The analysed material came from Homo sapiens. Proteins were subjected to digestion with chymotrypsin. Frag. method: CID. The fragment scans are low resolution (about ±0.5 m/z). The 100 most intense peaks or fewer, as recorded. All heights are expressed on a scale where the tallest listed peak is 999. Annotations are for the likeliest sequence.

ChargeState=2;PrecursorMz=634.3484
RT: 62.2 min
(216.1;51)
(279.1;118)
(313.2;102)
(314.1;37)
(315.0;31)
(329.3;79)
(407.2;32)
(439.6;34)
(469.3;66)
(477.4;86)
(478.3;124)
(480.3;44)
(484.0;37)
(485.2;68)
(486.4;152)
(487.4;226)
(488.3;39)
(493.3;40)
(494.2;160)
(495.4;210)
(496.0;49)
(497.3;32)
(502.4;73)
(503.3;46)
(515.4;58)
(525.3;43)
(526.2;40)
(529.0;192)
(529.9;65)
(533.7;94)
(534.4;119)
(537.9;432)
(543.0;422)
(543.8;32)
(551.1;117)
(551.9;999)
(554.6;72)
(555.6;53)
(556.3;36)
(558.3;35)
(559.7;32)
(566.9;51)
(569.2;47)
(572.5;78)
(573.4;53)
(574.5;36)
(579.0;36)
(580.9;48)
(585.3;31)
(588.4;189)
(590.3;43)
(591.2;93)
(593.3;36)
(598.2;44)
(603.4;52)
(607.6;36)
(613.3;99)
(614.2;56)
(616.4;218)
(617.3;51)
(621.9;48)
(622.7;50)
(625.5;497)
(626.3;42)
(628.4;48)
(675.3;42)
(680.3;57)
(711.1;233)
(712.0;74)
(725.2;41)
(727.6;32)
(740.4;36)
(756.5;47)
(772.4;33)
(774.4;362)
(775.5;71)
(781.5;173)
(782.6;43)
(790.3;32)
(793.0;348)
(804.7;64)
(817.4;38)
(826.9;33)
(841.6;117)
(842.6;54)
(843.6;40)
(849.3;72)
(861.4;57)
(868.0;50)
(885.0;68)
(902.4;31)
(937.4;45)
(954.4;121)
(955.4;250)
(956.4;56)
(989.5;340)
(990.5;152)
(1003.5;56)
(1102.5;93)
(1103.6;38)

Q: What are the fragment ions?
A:
* 279.1 = y2 +IF
* 407.2 = y3 +Q
* 494.2 = y4 +S
* 593.3 = y5 +V
* 680.3 = y6 +S
* 781.5 = y7 +T
* 937.4 = y9 +GV
* 487.4 = b5
* 588.4 = b6 +T
* 675.3 = b7 +S
* 774.4 = b8 +V
* 861.4 = b9 +S
* 989.5 = b10 +Q
* 495.4 = b10 2+
* 1102.5 = b11 +I
* 551.9 = b11 2+
* 313.2 = b3-H2O
* 469.3 = b5-H2O
* 756.5 = b8-H2O
* 543.0 = b11-H2O 2+
* 625.5 = p-H2O 2+
* 488.3 = b5 13C
* 775.5 = b8 13C
* 782.6 = y7 13C
* 990.5 = b10 13C
* 1103.6 = b11 13C

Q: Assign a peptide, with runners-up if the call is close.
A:
1. TTKGVTSVSQIF, 99%

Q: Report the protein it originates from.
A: Plasma protease C1 inhibitor (SERPING1, P05155), residues 214 to 225.

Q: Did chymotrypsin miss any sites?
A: None were missed.